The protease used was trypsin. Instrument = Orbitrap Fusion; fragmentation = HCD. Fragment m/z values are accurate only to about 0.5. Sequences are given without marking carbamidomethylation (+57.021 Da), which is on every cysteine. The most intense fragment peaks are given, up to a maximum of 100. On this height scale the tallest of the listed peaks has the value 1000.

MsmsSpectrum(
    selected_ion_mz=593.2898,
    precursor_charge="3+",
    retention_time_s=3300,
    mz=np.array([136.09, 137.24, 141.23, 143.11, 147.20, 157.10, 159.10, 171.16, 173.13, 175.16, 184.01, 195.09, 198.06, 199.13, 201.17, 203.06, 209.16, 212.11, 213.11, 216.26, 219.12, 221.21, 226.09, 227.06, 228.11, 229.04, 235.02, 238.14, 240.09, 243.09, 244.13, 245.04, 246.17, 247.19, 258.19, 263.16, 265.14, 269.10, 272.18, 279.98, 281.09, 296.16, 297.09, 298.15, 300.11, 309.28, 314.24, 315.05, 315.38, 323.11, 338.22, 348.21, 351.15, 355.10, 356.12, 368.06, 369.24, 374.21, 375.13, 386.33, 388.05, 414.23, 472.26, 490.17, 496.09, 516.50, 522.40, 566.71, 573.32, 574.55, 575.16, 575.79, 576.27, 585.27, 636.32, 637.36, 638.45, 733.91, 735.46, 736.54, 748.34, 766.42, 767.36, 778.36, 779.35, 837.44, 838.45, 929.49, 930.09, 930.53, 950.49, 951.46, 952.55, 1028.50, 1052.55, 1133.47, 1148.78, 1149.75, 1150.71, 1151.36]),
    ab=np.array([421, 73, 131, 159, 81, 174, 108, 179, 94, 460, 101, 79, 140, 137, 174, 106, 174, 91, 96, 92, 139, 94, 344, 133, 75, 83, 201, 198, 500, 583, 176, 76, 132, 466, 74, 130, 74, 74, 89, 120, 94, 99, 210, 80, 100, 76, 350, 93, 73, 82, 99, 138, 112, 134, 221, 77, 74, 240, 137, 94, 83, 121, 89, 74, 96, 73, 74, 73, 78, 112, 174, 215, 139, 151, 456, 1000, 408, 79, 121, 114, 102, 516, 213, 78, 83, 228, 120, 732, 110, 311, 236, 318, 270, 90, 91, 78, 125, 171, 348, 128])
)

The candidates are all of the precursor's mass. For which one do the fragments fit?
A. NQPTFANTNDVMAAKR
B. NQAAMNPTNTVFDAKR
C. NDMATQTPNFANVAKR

Pick B, NQAAMNPTNTVFDAKR. How many b and y ions match? 5 for A, 12 for B and 2 for C.

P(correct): 0.99
Assignments: 175.16 is y1; 374.21 is y3; 636.32 is y5; 735.46 is y6; 950.49 is y8; 243.09 is b2; 314.24 is b3; 522.40 is b10²⁺; 157.10 is y1-H2O; 226.09 is b2-NH3; 296.16 is b3-H2O; 297.09 is b3-NH3